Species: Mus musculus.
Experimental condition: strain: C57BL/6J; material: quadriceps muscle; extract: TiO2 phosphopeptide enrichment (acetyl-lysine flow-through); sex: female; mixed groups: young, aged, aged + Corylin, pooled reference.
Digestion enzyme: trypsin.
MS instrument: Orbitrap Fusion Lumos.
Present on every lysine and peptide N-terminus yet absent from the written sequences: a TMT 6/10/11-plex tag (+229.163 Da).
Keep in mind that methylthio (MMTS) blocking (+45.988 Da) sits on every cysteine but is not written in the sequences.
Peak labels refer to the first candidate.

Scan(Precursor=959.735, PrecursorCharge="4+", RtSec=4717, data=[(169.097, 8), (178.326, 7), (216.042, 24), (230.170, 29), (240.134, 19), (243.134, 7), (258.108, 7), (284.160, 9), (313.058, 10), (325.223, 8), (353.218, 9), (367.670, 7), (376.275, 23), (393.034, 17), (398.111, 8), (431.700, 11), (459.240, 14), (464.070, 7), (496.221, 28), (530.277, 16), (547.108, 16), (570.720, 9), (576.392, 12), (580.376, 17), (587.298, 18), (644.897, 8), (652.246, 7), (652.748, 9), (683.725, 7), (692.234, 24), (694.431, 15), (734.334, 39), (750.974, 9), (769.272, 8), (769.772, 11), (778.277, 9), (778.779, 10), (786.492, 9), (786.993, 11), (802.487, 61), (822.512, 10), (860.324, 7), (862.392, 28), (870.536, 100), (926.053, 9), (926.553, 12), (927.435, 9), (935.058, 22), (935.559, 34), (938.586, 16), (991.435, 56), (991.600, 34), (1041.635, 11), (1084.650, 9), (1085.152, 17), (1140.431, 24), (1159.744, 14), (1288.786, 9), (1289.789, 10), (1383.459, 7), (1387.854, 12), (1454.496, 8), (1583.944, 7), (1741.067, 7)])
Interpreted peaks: 376.275 [y1]; 576.392 [y3]; 353.218 [y4²⁺]; 802.487 [y5]; 1159.744 [y6]; 580.376 [y6²⁺]; 1288.786 [y7]; 644.897 [y7²⁺]; 1387.854 [y8]; 694.431 [y8²⁺]; 750.974 [y9²⁺]; 786.492 [y10²⁺]; 870.536 [y12²⁺]; 935.058 [y13²⁺]; 991.600 [y14²⁺]; 1084.650 [y16²⁺]; 459.240 [b2]; 530.277 [b3]; 587.298 [b4]; 734.334 [b5]; 862.392 [b6]; 991.435 [b7]; 1140.431 [b8]; 1383.459 [b9]; 1454.496 [b10]; 926.053 [y13-H2O²⁺]; 926.553 [y13-NH3²⁺]; 927.435 [b7-CH4SO]; 169.097 [internal PA]; 240.134 [internal PAA]; 243.134 [internal LE]; 258.108 [internal QE]; 393.034 [internal CY[Phospho]]; 464.070 [internal CY[Phospho]A]; 216.042 [imm Y(ph)]; 230.170 [tag ion]; 786.993 [y10²⁺ 13C]; 935.559 [y13²⁺ 13C]; 1085.152 [y16²⁺ 13C]; 1289.789 [y7 13C]
Best hit: NDAGM[Oxidation]QECY[Phospho]ATLSVLEPAAIVEKPESIK, 99%
Chemical formula: C155[13C]12H275N35[15N]3O55PS3
Monoisotopic mass: 3834.9103 Da
Cleavages seen: 22 of 27
Protein match: Titin (Ttn, A2ASS6)
Residues: 8457-8484
Order not shown by the fragments: N1-D2, T11-L12, S13-V14, P17-A18, S26-I27